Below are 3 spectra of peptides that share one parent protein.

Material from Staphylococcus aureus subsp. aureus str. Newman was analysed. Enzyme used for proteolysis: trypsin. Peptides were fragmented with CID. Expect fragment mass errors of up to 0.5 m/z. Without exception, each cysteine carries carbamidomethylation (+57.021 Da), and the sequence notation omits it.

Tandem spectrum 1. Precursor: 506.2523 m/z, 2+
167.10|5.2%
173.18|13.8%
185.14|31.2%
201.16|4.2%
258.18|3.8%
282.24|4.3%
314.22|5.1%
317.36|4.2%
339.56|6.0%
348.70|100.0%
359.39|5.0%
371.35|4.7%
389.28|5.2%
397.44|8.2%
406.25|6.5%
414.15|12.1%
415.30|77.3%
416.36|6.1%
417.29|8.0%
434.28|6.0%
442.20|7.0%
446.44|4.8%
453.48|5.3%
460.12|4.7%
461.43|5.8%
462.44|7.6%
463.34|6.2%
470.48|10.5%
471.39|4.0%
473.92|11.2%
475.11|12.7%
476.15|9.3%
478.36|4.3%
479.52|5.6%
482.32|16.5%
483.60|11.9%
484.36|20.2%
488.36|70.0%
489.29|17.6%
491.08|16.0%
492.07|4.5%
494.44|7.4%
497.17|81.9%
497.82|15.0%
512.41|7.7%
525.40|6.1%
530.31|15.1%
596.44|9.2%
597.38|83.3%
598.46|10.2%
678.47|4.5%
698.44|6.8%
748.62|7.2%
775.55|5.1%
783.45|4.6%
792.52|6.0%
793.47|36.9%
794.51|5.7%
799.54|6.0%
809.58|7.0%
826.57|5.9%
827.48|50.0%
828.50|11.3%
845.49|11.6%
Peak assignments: 185.14 is y1 +R[Label:13C(6)15N(4)]; 314.22 is y2 +E; 415.30 is y3 +T; 530.31 is y4 +D; 348.70 is y5^2+ +R[Label:13C(6)15N(4)]; 201.16 is b2 +SI; 482.32 is b4 +DR[Label:13C(6)15N(4)]; 597.38 is b5 +D; 698.44 is b6 +T; 827.48 is b7 +E; 678.47 is y5-H2O; 173.18 is a2; 497.17 is precursor-H2O^2+; 416.36 is y3 isotope; 598.46 is b5 isotope; 828.50 is b7 isotope
Peptide matches:
* SIDR[Label:13C(6)15N(4)]DTER[Label:13C(6)15N(4)] [0.99]

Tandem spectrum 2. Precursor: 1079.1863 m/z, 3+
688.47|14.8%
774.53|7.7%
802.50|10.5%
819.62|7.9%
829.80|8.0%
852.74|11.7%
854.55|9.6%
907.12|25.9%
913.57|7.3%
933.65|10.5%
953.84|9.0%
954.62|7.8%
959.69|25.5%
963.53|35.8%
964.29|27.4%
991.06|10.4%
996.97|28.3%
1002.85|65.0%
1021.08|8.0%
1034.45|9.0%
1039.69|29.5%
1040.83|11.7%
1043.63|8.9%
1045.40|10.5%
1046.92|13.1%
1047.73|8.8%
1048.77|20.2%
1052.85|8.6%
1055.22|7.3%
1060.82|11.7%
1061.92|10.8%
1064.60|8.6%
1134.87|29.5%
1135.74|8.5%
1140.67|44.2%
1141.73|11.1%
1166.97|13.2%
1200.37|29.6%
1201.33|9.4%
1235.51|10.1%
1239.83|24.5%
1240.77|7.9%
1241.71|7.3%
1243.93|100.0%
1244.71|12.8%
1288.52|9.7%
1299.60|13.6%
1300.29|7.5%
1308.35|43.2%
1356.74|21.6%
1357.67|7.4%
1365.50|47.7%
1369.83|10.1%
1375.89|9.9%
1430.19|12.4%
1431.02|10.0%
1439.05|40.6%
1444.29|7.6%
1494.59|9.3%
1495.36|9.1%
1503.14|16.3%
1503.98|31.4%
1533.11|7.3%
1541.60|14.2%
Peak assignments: 1039.69 is y9; 1140.67 is y10 +T; 1239.83 is y11 +V; 1375.89 is y12 +K[Label:13C(6)15N(2)]; 688.47 is y12^2+; 774.53 is y14^2+ +GD; 907.12 is y16^2+ +K[Label:13C(6)15N(2)]E; 963.53 is y17^2+ +I; 1021.08 is y18^2+ +D; 1134.87 is y20^2+ +IN; 1200.37 is y21^2+ +M; 1243.93 is y22^2+ +S; 1308.35 is y23^2+ +E; 1365.50 is y24^2+ +N; 1439.05 is y25^2+ +F; 1002.85 is y26^3+ +E; 1048.77 is b18^2+; 1369.83 is b24^2+; 913.57 is b24^3+; 1541.60 is b27^2+ +VED; 819.62 is b7-H2O; 1064.60 is b9-NH3; 1040.83 is y9 isotope; 1141.73 is y10 isotope; 1240.77 is y11 isotope
Peptide matches:
* TEEFNESMINDIK[Label:13C(6)15N(2)]EGDK[Label:13C(6)15N(2)]VTGEVQQVEDK[Label:13C(6)15N(2)] [0.99]

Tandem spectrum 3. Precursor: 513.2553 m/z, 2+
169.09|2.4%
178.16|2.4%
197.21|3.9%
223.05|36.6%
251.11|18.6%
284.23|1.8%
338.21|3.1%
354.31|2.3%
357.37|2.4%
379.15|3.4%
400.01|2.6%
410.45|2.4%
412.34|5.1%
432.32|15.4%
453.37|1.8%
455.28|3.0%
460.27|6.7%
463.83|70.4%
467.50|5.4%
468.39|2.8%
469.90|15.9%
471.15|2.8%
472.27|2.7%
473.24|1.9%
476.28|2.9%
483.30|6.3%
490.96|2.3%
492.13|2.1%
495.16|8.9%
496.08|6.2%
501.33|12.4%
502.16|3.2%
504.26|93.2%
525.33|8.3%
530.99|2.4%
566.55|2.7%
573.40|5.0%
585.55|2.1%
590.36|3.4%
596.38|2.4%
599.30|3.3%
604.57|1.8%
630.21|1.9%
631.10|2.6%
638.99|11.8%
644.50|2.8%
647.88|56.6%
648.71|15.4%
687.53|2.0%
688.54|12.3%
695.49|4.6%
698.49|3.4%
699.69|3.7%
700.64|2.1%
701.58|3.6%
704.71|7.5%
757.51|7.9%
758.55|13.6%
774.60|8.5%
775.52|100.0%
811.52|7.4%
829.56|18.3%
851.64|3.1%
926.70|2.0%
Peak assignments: 284.23 is y2 +EK[Label:13C(6)15N(2)]; 412.34 is y3 +Q; 525.33 is y4 +L; 688.54 is y5 +Y; 775.52 is y6 +S; 469.90 is y7^2+ +Y; 251.11 is b2 +SY; 338.21 is b3 +S; 501.33 is b4 +Y; 757.51 is y6-H2O; 758.55 is y6-NH3; 483.30 is b4-H2O; 596.38 is b5-H2O; 223.05 is a2; 504.26 is precursor-H2O^2+; 502.16 is b4 isotope
Peptide matches:
* SYSYLQEK[Label:13C(6)15N(2)] [0.99]

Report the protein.
Small ribosomal subunit protein bS1 (rpsA, Q99U14).

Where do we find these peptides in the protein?
TEEFNESMINDIKEGDKVTGEVQQVEDK (2-29), SYSYLQEK (97-104), SIDRDTER (249-256).

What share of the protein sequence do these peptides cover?
The sequence coverage is 44 of 391 residues, equal to 11%.